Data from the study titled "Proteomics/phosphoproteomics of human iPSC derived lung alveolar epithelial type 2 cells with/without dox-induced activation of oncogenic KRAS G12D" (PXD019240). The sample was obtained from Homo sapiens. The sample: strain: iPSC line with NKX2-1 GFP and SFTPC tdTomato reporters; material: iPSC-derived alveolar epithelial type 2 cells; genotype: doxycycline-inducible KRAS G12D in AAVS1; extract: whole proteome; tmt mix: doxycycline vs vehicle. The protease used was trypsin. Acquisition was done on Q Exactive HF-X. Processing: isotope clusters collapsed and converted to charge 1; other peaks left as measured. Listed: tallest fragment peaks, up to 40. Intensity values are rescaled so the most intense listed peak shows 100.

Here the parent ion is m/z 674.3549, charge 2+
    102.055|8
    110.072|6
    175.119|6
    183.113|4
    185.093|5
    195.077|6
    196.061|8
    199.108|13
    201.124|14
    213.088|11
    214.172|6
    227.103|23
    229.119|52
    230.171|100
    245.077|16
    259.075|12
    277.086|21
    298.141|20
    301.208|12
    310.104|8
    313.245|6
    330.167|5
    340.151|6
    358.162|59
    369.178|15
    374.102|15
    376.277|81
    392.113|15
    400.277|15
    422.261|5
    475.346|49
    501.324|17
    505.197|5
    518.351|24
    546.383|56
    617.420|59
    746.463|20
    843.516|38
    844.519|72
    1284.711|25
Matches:
#1 IDEM[+15.9949]PEAAVK[+229.1629] | 99%
Modifications: oxidation on M4 and a TMT 6/10/11-plex tag on K10; Chemical formula: C55[13C]4H99N12[15N]O20S; Monoisotopic mass: 1346.6955 Da; Precursor error: -0.2 ppm; Matched intensity: 75%; Cleavages seen: 8 of 9; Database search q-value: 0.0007; Source protein: Hepatoma-derived growth factor (HDGF, P51858); Protein positions: 30-39; Observed mass: 1346.695 Da
Assignments:
    102.055|8 (imm E)
    110.072|6 (none)
    175.119|6 (none)
    183.113|4 (none)
    185.093|5 (none)
    195.077|6 (none)
    196.061|8 (none)
    199.108|13 (PE-CO internal)
    201.124|14 (a2)
    213.088|11 (none)
    214.172|6 (none)
    227.103|23 (PE internal)
    229.119|52 (b2)
    230.171|100 (tag ion)
    245.077|16 (DE internal)
    259.075|12 (EM[+15.9949]-H2O internal)
    277.086|21 (EM[+15.9949] internal)
    298.141|20 (PEA internal)
    301.208|12 (none)
    310.104|8 (none)
    313.245|6 (none)
    330.167|5 (a3)
    340.151|6 (b3-H2O)
    358.162|59 (b3)
    369.178|15 (PEAA internal)
    374.102|15 (DEM[+15.9949]-H2O internal)
    376.277|81 (y1)
    392.113|15 (DEM[+15.9949] internal)
    400.277|15 (none)
    422.261|5 (y6^2+)
    475.346|49 (y2)
    501.324|17 (none)
    505.197|5 (b4)
    518.351|24 (none)
    546.383|56 (y3)
    617.420|59 (y4)
    746.463|20 (y5)
    843.516|38 (y6)
    844.519|72 (none)
    1284.711|25 (none)